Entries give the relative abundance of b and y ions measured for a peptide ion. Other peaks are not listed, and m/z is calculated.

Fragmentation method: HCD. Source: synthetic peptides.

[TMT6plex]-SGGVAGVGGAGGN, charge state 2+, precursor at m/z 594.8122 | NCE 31
133.0608	290 = y1
190.0822	100 = y2
247.1037	200 = y3
318.1408	90 = y4
375.1623	100 = y5
431.2452	50 = b3
432.1837	170 = y6
530.3136	280 = b4
601.3507	380 = b5
658.3721	999 = b6
757.4406	679 = b7
814.4620	370 = b8
871.4835	280 = b9
942.5206	210 = b10
999.5421	60 = b11
1056.5636	70 = b12

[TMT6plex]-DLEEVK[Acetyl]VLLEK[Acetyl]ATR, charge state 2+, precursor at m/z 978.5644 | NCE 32
175.1190	370 = y1
276.1666	100 = y2
345.1971	999 = b1
347.2037	140 = y3
458.2812	410 = b2
517.3093	529 = y4
542.8080	160 = b7²⁺
587.3238	569 = b3
599.3500	70 = b8²⁺
646.3519	180 = y5
655.8921	20 = b9²⁺
716.3664	649 = b4
759.4359	200 = y6
815.4348	370 = b5
872.5200	300 = y7
971.5884	300 = y8
985.5403	500 = b6
1084.6088	360 = b7
1141.6940	320 = y9
1197.6929	180 = b8
1240.7623	190 = y10
1310.7769	60 = b9
1369.8049	150 = y11
1439.8195	60 = b10
1498.8475	70 = y12
1611.9316	40 = y13

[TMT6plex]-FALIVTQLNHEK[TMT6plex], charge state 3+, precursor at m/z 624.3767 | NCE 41
321.6923	260 = y3²⁺
376.2757	539 = y1
377.2386	120 = b1
378.7137	50 = y4²⁺
435.2558	30 = y5²⁺
448.2757	330 = b2
505.3183	659 = y2
549.8089	30 = y7²⁺
561.3598	999 = b3
599.3431	20 = y8²⁺
642.3773	350 = y3
674.4438	999 = b4
756.4202	260 = y4
773.5123	390 = b5
869.5042	110 = y5
874.5599	140 = b6
997.5628	30 = y6
1002.6185	60 = b7
1098.6105	40 = y7
1115.7026	20 = b8
1197.6790	20 = y8
1229.7455	20 = b9